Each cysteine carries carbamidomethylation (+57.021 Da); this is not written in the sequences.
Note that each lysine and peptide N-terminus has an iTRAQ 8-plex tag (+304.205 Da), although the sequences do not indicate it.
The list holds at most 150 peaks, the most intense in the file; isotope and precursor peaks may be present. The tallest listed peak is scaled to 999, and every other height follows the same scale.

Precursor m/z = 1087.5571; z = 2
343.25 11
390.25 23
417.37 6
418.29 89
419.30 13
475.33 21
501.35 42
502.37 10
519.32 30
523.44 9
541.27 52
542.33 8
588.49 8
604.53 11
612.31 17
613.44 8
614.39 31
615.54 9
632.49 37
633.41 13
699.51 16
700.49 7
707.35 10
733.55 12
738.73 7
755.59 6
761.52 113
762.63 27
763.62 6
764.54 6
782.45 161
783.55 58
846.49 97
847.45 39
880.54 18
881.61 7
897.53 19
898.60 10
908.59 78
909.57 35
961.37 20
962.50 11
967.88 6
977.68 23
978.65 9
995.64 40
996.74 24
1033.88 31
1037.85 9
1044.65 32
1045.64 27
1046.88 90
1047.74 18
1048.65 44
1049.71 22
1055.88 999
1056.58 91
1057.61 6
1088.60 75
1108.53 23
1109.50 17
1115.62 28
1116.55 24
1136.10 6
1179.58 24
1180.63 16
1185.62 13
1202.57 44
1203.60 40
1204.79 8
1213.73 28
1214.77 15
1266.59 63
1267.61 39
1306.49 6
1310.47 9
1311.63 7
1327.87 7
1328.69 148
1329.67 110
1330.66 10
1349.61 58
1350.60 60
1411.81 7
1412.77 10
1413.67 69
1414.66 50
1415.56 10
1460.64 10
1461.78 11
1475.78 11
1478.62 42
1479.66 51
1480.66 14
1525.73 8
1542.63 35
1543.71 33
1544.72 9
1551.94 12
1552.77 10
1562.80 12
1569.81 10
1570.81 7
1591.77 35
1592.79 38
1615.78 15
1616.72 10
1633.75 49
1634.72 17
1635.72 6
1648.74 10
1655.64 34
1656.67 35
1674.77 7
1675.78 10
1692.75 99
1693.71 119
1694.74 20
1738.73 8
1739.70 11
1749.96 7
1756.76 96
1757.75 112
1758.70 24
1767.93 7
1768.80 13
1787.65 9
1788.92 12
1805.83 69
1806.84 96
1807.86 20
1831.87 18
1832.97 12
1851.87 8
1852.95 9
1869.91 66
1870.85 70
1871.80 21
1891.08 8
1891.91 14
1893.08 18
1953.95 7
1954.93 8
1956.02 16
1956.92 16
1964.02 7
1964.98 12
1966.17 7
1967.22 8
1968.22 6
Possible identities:
1) LTLEFSAFDM[Oxidation]SAPTPAR (confidence 0.99)
Formula: C90[13C]7H152N23[15N]O30S | Calculated monoisotopic mass: 2173.1032 Da | Mass error: -1.6 ppm | Backbone bonds with an ion: 10 of 16 | Protein: Ubiquitin-like modifier-activating enzyme ATG7 (Atg7, Q641Y5) | Position in protein: 59-75
Fragment matches: 1328.69 -> b9; 761.52 -> b4; 1757.75 -> y16 iso1; 1329.67 -> b9 iso1; 846.49 -> y8; 1756.76 -> y16; 418.29 -> b1; 908.59 -> b5; 1413.67 -> y13; 1266.59 -> y12; 541.27 -> y5; 1414.66 -> y13 iso1; 1633.75 -> b12; 1048.65 -> b7-H2O; 501.35 -> b2-H2O; 995.64 -> b6; 1267.61 -> y12 iso1; 847.45 -> y8 iso1; 632.49 -> b3; 909.57 -> b5 iso1; 1542.63 -> y14; 1656.67 -> y15 iso1; 1655.64 -> y15; 1543.71 -> y14 iso1; 614.39 -> b3-H2O; 519.32 -> b2; 1213.73 -> b8; 762.63 -> b4 iso1; 996.74 -> b6 iso1; 1179.58 -> y11; 1108.53 -> y10; 390.25 -> a1; 977.68 -> b6-H2O; 1049.71 -> b7-H2O iso1; 1634.72 -> b12 iso1; 1109.50 -> y10 iso1; 1180.63 -> y11 iso1; 1214.77 -> b8 iso1; 633.41 -> b3 iso1; 419.30 -> b1 iso1; 502.37 -> b2-H2O iso1; 978.65 -> b6-H2O iso1; 615.54 -> b3-H2O iso1; 542.33 -> y5 iso1

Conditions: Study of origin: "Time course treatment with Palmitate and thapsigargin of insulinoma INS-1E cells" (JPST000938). Source organism: Rattus rattus. Recorded for this sample: material: INS-1E insulinoma cells; strain: INS-1E. The peptides come from proteins digested with trypsin. Spectra were recorded on LTQ Orbitrap Velos using CID fragmentation. MS2 resolution: low (0.5 m/z tolerance).